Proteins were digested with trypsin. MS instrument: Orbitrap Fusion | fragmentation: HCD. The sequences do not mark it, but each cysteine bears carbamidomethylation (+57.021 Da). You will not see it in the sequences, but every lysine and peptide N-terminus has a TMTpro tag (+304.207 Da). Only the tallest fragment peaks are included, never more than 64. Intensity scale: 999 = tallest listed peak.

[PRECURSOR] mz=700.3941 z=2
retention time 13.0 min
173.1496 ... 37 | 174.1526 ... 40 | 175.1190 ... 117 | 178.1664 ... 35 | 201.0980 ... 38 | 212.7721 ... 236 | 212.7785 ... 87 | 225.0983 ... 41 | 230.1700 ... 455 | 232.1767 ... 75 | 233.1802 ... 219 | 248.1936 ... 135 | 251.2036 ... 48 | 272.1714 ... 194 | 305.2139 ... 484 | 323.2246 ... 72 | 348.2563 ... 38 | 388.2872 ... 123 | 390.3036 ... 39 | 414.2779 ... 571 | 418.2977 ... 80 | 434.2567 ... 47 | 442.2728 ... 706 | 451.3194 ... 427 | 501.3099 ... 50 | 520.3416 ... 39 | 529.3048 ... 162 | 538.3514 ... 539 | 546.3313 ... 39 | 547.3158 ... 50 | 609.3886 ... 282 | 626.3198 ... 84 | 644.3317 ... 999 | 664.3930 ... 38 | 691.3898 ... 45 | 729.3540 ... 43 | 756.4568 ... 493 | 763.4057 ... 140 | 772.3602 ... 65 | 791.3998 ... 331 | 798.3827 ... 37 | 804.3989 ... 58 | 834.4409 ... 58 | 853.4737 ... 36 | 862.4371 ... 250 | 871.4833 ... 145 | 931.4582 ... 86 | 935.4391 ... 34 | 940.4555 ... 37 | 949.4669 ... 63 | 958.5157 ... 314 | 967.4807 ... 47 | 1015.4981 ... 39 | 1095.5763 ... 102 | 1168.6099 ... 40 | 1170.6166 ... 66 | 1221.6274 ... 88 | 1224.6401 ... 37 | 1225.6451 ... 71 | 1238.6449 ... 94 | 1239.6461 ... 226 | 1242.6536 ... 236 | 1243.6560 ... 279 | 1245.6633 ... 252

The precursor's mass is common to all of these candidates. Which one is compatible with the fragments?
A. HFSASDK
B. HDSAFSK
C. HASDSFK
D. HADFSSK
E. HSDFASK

Answer: E, HSDFASK.

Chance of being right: 99%
Annotation:
- 305.2139: cleaved tag
- 414.2779: a1
- 442.2728: b1
- 451.3194: y1
- 501.3099: a2
- 520.3416: y2-H2O
- 529.3048: b2
- 538.3514: y2
- 609.3886: y3
- 626.3198: b3-H2O
- 644.3317: b3
- 691.3898: precursor-H2O²⁺
- 756.4568: y4
- 763.4057: a4
- 791.3998: b4
- 834.4409: a5
- 853.4737: y5-H2O
- 862.4371: b5
- 871.4833: y5
- 931.4582: b6-H2O
- 949.4669: b6
- 958.5157: y6